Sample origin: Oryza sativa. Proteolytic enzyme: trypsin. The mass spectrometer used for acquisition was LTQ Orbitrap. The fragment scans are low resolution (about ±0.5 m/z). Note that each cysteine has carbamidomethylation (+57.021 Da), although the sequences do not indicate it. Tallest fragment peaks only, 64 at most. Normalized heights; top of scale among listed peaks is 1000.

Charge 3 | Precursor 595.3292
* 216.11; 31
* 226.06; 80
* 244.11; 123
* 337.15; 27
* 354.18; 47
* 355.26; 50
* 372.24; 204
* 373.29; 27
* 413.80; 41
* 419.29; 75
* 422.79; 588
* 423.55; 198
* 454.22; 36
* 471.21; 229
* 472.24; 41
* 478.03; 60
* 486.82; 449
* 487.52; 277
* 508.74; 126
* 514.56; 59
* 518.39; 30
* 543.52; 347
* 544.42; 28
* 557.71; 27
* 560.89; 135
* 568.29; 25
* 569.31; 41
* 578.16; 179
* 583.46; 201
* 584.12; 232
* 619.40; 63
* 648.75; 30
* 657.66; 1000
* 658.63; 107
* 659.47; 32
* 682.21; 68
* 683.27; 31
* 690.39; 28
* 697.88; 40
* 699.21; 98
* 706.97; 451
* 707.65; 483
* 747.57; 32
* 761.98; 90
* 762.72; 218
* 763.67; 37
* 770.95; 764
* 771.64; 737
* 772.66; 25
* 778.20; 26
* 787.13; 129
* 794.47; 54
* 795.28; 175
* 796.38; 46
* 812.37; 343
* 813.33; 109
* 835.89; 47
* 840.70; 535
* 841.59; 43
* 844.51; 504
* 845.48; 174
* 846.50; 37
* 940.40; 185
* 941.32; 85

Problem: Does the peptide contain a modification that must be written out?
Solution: Negative.

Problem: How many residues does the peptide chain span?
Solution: 16 amino acid residues.

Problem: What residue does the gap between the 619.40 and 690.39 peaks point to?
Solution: The two peaks differ by 70.99; this matches alanine (A), residue mass 71.04.

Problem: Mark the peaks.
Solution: a2 216.11; b2-H2O 226.06; b2 244.11; b3-H2O 354.18; b3 372.24; b3 isotope 373.29; y3 419.29; y8²⁺ 422.79; b4-NH3 454.22; b4 471.21; b4 isotope 472.24; y9²⁺ 486.82; y4 518.39; y10²⁺ 543.52; b5-H2O 568.29; b11²⁺ 583.46; y5 619.40; y12²⁺ 657.66; y6 690.39; b6 699.21; y13²⁺ 706.97; y14-H2O²⁺ 761.98; y14²⁺ 770.95; b7-H2O 794.47; b7-NH3 795.28; b7 812.37; b7 isotope 813.33; y8 844.51; y8 isotope 845.48; b8 940.40; b8 isotope 941.32

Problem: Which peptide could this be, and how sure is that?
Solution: NEQVDLLKPGATVIMR
Match confidence: 99%
Alternative assignments: none in contention

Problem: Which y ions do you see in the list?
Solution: y3, y4, y5, y6, y8, y9, y10, y12, y13 and y14.

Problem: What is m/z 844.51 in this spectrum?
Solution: The ion observed at m/z 844.51 is y8. It represents the last 8 residues (PGATVIMR), charge 1+.